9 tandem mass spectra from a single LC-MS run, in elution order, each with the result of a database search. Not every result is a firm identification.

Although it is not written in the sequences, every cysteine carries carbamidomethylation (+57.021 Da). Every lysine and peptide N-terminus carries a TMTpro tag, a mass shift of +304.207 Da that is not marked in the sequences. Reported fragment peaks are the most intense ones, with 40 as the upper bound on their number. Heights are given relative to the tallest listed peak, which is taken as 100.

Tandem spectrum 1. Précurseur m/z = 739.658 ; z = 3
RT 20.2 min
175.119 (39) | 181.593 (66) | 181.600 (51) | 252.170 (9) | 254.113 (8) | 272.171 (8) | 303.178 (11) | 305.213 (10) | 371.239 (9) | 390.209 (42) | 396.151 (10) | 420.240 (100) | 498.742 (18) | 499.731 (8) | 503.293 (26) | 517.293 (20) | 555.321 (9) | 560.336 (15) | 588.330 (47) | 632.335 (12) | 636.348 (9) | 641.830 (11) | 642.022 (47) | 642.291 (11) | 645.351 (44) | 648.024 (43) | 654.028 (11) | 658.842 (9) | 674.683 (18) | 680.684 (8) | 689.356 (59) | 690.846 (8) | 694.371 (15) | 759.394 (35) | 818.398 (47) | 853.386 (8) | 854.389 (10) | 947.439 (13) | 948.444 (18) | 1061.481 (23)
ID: DPAGNTS(ph)ENEEGEISQR
Probability correct: 0.50
Could also be: DPAGNT(ph)SENEEGEISQR, probability 0.45
Source protein: Zinc finger protein 768 (Znf768, Q8R0T2) | Position in protein: 30-46 | Species: Mus musculus
What each peak is, assuming the first: 175.12 y1, 303.18 y2, 305.21 cleaved tag, 390.21 y3, 420.24 b1, 503.29 y4, 517.29 b2, 560.34 a3, 588.33 b3, 632.34 y5, 645.35 b4, 689.36 y6, 759.39 b5, 818.40 y7, 947.44 y8, 1061.48 y9

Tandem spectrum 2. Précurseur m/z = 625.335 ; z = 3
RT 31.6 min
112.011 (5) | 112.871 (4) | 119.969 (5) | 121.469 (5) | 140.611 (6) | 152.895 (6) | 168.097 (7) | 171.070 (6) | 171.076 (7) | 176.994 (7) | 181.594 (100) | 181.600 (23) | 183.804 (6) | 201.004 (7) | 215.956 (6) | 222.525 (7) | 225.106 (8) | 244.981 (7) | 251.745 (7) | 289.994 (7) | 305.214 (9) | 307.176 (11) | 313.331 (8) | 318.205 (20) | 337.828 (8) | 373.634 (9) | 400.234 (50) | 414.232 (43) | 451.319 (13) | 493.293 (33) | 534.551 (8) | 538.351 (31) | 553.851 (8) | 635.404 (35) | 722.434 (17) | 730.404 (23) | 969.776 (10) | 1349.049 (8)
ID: STPAS(ph)PVQSPSK
Probability correct: 0.99
Modified residues: phosphorylation on S5 | Source protein: Beta-adducin (Add2, Q9QYB8) | Position in protein: 598-609 | Species: Mus musculus
What each peak is: 305.21 cleaved tag, 318.21 y3^2, 451.32 y1, 493.29 b2, 538.35 y2, 635.40 y3, 722.43 y4, 730.40 b5-H3PO4

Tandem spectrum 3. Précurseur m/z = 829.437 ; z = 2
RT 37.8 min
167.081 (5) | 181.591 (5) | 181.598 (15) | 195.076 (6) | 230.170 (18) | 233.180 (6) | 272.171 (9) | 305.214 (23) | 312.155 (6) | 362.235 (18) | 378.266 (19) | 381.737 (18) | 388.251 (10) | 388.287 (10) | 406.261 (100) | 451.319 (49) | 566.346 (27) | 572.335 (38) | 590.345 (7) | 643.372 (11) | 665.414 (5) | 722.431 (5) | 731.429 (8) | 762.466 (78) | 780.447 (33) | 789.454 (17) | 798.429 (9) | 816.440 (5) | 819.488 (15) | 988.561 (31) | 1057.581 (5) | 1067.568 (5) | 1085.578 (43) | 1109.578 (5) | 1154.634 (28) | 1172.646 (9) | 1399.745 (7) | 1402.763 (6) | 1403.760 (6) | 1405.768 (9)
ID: TPS(ph)PEPVDK
Probability correct: 0.99
Modified residues: phosphorylation on S3 | Source protein: Nischarin (Nisch, Q80TM9) | Position in protein: 1371-1379 | Species: Mus musculus
What each peak is: 305.21 cleaved tag, 312.16 PVD internal, 378.27 a1, 381.74 y4^2, 406.26 b1, 451.32 y1, 566.35 y2, 572.34 b3-H3PO4, 665.41 y3, 762.47 y4, 780.45 p-H3PO4^2, 798.43 b5-H3PO4, 988.56 y6, 1057.58 y7-H3PO4, 1109.58 b8-H3PO4, 1154.63 y8-H3PO4

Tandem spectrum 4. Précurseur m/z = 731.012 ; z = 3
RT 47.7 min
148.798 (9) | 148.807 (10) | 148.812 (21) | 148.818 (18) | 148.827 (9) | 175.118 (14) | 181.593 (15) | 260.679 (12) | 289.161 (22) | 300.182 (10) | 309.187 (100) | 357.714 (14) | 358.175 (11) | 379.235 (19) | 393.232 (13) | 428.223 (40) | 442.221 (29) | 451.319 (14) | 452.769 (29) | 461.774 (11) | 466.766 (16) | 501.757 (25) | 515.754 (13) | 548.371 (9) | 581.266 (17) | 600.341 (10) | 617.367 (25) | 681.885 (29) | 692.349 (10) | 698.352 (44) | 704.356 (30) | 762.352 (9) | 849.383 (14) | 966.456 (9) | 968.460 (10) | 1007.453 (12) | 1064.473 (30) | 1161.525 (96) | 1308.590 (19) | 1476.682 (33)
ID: RSS(ph)PAFPGGTSSAWENR
Probability correct: 0.90
Could also be: RS(ph)SPAFPGGTSSAWENR, probability 0.05
Modified residues: phosphorylation on S3 | Source protein: Proline rich basic protein 1 (Prob1, A0A087WR45) | Position in protein: 421-437 | Species: Mus musculus
What each peak is, assuming the first: 175.12 y1, 289.16 y2, 309.19 b3-H3PO4^2, 357.71 b4-H3PO4^2, 358.18 b3^2, 393.23 b5-H3PO4^2, 442.22 b5^2, 466.77 b6-H3PO4^2, 515.75 b6^2, 581.27 y11^2, 617.37 b3-H3PO4, 698.35 p-H3PO4^3, 762.35 y6, 849.38 y7, 1007.45 y9, 1064.47 y10, 1161.53 y11, 1308.59 y12, 1476.68 y14

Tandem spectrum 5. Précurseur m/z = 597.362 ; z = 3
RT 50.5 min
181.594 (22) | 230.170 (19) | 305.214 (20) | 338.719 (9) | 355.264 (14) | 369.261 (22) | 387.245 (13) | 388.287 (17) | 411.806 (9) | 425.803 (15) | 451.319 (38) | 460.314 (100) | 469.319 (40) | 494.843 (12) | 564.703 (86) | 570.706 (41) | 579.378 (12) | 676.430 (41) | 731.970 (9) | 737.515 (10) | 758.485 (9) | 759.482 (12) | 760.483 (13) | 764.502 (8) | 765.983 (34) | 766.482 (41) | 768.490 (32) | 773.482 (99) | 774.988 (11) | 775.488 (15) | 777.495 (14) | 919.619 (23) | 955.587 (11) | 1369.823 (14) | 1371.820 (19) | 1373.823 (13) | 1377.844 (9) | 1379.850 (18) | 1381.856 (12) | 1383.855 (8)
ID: KLS(ph)PPQK
Probability correct: 0.99
Modified residues: phosphorylation on S3 | Source protein: Protein phosphatase 1 regulatory subunit 14C (Ppp1r14c, Q8R4S0) | Position in protein: 155-161 | Species: Mus musculus
What each peak is: 305.21 cleaved tag, 338.72 y3^2, 369.26 b1^2, 387.25 y4^2, 425.80 b2^2, 451.32 y1, 460.31 b3-H3PO4^2, 564.70 p-H3PO4^3, 579.38 y2, 676.43 y3, 737.52 b1, 773.48 y4, 919.62 b3-H3PO4, 955.59 y6-H3PO4

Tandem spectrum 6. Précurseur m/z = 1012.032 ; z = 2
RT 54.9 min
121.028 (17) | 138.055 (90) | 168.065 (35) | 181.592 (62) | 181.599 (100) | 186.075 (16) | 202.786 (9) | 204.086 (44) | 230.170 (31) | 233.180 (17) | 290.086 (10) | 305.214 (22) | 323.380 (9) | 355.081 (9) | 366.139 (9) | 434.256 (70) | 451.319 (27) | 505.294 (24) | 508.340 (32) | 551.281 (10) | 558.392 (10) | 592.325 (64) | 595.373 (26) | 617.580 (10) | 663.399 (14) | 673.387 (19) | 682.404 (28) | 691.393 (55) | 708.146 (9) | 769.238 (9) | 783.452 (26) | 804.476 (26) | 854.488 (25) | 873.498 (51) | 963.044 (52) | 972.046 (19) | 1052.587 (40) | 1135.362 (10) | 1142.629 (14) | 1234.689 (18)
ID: EASVLS(ph)PTATSSGK
Probability correct: 0.99
Modified residues: phosphorylation on S6 | Source protein: Nascent polypeptide-associated complex subunit alpha, muscle-specific form (Naca, P70670) | Position in protein: 1739-1752 | Species: Mus musculus
What each peak is: 305.21 cleaved tag, 434.26 b1, 451.32 y1, 505.29 b2, 508.34 y2, 592.33 b3, 595.37 y3, 663.40 a4, 673.39 b4-H2O, 682.40 y4, 691.39 b4, 783.45 y5, 804.48 b5, 854.49 y6, 873.50 b6-H3PO4, 963.04 p-H3PO4^2, 1052.59 y8, 1142.63 b9-H3PO4, 1234.69 y10-H3PO4

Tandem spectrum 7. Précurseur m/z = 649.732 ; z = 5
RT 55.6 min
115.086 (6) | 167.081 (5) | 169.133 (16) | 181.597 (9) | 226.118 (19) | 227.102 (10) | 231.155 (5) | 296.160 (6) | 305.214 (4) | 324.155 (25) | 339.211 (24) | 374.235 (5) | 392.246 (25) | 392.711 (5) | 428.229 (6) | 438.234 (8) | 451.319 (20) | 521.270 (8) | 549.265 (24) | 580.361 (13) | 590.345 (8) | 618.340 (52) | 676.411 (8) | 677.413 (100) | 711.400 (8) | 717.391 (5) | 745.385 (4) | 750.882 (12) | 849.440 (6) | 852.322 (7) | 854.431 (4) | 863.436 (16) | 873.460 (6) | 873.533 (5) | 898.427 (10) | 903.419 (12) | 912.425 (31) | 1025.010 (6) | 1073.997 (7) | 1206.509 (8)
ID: SPEPSAVTSRDS(ph)PQPPEPQPVPEK
Probability correct: 0.45
Could also be: SPEPS(ph)AVTSRDSPQPPEPQPVPEK, probability 0.30; SPEPSAVTS(ph)RDSPQPPEPQPVPEK, probability 0.10; other, probability 0.15
Source protein: Striated muscle-specific serine/threonine-protein kinase (Speg, Q62407) | Position in protein: 2196-2219 | Species: Mus musculus
What each peak is, assuming the first: 226.12 PQ internal, 227.10 PE internal, 305.21 cleaved tag, 324.16 PEP internal, 339.21 y3^2, 392.25 b1, 451.32 y1, 549.27 PQPPE internal, 580.36 y2, 590.35 a3, 618.34 b3, 677.41 y3, 711.40 y10^2, 750.88 b12-H3PO4^2, 863.44 b14-H3PO4^2, 873.46 b6, 873.53 y5, 903.42 b14-H2O^2, 912.43 b14^2, 1025.01 b17-H3PO4^2, 1074.00 b17^2

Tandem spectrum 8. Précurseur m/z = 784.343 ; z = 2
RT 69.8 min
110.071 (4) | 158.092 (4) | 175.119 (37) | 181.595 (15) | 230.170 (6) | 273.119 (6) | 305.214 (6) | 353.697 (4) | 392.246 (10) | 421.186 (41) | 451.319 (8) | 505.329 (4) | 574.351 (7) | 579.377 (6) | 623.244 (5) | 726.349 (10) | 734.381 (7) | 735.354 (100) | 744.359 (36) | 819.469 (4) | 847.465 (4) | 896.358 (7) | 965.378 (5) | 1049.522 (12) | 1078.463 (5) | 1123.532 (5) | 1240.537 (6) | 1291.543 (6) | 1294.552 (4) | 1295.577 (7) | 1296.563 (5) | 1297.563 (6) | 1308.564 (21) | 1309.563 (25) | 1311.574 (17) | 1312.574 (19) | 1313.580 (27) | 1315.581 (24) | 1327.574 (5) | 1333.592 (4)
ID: SLS(ph)CLSDMDR
Probability correct: 0.99
Modified residues: phosphorylation on S3 | Source protein: Protein phosphatase 1 regulatory subunit (Ppp1r3d, A2AJW4) | Position in protein: 23-32 | Species: Mus musculus
What each peak is: 158.09 y1-NH3, 175.12 y1, 273.12 y2-NH3, 305.21 cleaved tag, 392.25 b1, 421.19 y3, 505.33 b2, 574.35 b3-H3PO4, 623.24 y5, 734.38 b4-H3PO4, 735.35 p-H3PO4^2, 847.47 b5-H3PO4, 896.36 y7, 965.38 y8-H3PO4, 1049.52 b7-H3PO4, 1078.46 y9-H3PO4

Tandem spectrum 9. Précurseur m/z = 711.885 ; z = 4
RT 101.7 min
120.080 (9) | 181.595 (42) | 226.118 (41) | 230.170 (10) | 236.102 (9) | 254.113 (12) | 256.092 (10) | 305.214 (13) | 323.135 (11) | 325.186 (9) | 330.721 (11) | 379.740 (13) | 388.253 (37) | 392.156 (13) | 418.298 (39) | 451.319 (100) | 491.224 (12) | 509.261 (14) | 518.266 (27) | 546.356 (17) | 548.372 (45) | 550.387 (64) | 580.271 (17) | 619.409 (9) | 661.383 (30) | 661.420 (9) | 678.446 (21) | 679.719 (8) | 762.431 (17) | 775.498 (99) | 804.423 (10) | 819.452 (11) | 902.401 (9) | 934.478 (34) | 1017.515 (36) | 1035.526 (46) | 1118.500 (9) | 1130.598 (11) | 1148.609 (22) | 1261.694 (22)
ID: IQDTGDTILSS(ph)PSSVALPQVK
Probability correct: 0.60
Could also be: IQDTGDTILSSPSS(ph)VALPQVK, probability 0.15; IQDTGDTILSSPS(ph)SVALPQVK, probability 0.15; IQDTGDTILS(ph)SPSSVALPQVK, probability 0.10
Source protein: Glucocorticoid receptor (Nr3c1, P06537) | Position in protein: 274-294 | Species: Mus musculus
What each peak is, assuming the first: 226.12 PQ internal, 305.21 cleaved tag, 325.19 PQV internal, 379.74 y4-NH3^2, 388.25 y4^2, 418.30 b1, 451.32 y1, 546.36 b2, 550.39 y2, 661.38 b3, 661.42 y3-NH3, 678.45 y3, 762.43 b4, 775.50 y4, 819.45 b5, 934.48 b6, 1017.52 b7-H2O, 1035.53 b7, 1130.60 b8-H2O, 1148.61 b8, 1261.69 b9

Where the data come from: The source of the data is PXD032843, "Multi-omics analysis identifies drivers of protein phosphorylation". The material is from Mus musculus. Recorded for this sample: strain: Collaborative Cross strains (mixed in multiplex); material: heart; treatment: fasted 6 hours; extract: Fe-NTA phosphopeptide enrichment; multiplexed samples: male and female mice of 58 Collaborative Cross strains plus pooled reference. Protein digestion was performed with trypsin. The technique used to fragment the peptides was HCD.